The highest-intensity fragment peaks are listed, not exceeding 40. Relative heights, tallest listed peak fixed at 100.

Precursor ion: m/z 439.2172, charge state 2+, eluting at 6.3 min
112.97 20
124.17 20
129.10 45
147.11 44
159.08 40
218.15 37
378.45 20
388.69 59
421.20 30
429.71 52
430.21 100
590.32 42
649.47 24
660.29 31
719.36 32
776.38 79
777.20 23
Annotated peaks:
129.10 y1-H2O
147.11 y1
159.08 b2
218.15 y2
388.69 y7^2
430.21 parent-H2O^2
590.32 y5
660.29 b6
719.36 y6
776.38 y7
Possible sequences: {"TGEDKEAK": "99%"}
Mods: none | Molecular formula: C35H60N10O16 | Calculated mass: 876.4189 Da | Mass error: +1.1 ppm | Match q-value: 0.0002 | Protein: Uncharacterized protein (Amuc_1529, B2ULG3) | Protein positions: 108-115 | Protein's organism: Akkermansia muciniphila | Measured neutral mass: 876.420 Da

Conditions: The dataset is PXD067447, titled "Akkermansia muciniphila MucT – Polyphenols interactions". organism=Akkermansia muciniphila ATCC BAA-835. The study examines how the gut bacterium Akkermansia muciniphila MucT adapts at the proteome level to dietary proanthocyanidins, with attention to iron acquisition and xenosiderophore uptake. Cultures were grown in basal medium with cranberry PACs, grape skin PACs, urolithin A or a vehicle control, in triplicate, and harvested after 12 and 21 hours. Recorded for this sample: strain: MucT (ATCC BAA-835); material: cells; medium: basal medium; treatment: vehicle control; time: 12 h. Peptides were produced with trypsin as the protease. Mass spectrometer Orbitrap Exploris 480, fragmentation HCD.